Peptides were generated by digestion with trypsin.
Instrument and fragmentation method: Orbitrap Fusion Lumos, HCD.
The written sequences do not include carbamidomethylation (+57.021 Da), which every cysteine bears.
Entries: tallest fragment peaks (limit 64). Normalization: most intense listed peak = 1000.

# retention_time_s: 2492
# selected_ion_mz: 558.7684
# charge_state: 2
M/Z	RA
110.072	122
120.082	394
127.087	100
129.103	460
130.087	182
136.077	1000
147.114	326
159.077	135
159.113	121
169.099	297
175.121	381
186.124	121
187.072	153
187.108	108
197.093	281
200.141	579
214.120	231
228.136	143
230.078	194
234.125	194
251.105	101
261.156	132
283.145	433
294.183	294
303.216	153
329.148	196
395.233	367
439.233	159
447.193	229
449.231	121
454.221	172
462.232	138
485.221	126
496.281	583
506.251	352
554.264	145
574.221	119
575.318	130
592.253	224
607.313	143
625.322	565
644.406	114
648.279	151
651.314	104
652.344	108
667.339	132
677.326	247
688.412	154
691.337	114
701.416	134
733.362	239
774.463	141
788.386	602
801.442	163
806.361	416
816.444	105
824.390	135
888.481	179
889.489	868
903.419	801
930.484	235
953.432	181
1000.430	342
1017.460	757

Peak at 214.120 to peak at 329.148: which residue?
Measured gap 115.028 versus residue mass 115.027: a match to aspartate (D).

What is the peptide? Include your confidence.
- VNDYETTFK | 99%

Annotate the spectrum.
m/z 147.114: y1
m/z 294.183: y2
m/z 395.233: y3
m/z 496.281: y4
m/z 625.322: y5
m/z 788.386: y6
m/z 903.419: y7
m/z 1017.460: y8
m/z 214.120: b2
m/z 329.148: b3
m/z 129.103: y1-H2O
m/z 130.087: y1-NH3
m/z 607.313: y5-H2O
m/z 1000.430: y8-NH3
m/z 197.093: b2-NH3
m/z 186.124: a2
m/z 230.078: ND internal
m/z 120.082: Imm-F
m/z 136.077: Imm-Y

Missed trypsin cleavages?
No site was missed.

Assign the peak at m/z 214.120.
m/z 214.120: b2, the first 2 residues (VN), charge 1+.

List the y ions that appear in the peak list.
y1, y2, y3, y4, y5, y6, y7 and y8.